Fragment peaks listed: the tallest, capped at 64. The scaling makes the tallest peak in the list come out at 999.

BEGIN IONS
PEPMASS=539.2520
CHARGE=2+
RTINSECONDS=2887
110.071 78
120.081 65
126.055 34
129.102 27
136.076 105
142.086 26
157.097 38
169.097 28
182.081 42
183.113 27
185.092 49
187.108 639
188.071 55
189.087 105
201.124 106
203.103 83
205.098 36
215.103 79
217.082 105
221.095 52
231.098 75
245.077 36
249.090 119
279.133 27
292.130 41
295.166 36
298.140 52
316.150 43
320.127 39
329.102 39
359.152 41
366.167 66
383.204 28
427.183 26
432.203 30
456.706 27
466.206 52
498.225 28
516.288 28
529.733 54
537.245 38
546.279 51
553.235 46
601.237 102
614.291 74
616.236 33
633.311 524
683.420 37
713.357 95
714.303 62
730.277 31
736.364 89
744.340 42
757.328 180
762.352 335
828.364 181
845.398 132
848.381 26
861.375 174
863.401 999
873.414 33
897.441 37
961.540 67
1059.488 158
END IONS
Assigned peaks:
  205.098 y1 +W
  546.279 y4 +NAR
  633.311 y5 +S
  762.352 y6 +E
  863.401 y7 +T
  432.203 y7++
  215.103 b2 +DV
  316.150 b3 +T
  873.414 b8
  744.340 y6-H2O
  845.398 y7-H2O
  298.140 b3-H2O
  427.183 b4-H2O
  187.108 a2
  183.113 internal-VT-H2O
  189.087 internal-ES-CO
  201.124 internal-VT
  203.103 internal-TE-CO
  217.082 internal-ES
  231.098 internal-TE
Top candidate: DVTESNARW (99%)
Modifications: none; Molecular formula: C45H68N14O17; Error: +0.7 ppm; Intensity explained: 57%; Bond coverage: 5 of 8; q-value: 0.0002; Protein match: Glutamine amidotransferase-like class 1 domain-containing protein 1 (GATD1, Q8NB37); Observed mass: 1076.489 Da

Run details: Species: Homo sapiens. Conditions of this sample: material: primary tumor tissue (large intestine); clinical group: colorectal adenocarcinoma; extract: HLA class I peptides (W6/32 immunoprecipitation). Which protease was used? None; the peptides were measured undigested. The measurements were made on Orbitrap Ascend.